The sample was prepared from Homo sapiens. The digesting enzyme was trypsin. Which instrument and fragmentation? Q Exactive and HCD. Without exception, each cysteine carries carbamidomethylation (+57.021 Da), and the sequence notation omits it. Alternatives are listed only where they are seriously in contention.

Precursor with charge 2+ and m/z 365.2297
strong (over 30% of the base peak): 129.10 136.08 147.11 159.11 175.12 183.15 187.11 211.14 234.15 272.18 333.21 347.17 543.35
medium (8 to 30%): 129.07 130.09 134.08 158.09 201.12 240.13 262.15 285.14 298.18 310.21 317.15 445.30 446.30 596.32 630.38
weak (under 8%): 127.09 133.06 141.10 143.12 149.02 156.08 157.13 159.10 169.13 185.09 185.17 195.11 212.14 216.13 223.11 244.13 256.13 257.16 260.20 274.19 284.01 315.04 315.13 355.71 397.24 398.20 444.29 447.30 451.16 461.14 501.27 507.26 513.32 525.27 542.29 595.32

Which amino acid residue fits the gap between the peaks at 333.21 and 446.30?
The gap amounts to 113.09; the matching residue is leucine or isoleucine (L/I) at residue mass 113.08.

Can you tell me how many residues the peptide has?
Residues: 7.

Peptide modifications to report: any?
None.

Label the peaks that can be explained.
{"147.11": "y1 +K", "234.15": "y2 +S", "333.21": "y3 +V", "446.30": "y4 +I", "543.35": "y5 +P", "272.18": "y5^2+", "630.38": "y6 +S", "187.11": "b2 +VS", "397.24": "b4 +PI", "129.10": "y1-H2O", "130.09": "y1-NH3", "216.13": "y2-H2O", "159.11": "a2", "298.18": "SPI internal", "310.21": "PIV internal"}

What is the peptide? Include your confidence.
VSPIVSK
Estimated probability: 0.99
Next best: nothing close

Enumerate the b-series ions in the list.
b2 and b4.

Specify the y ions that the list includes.
y1, y2, y3, y4, y5 and y6.

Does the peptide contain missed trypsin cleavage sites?
None.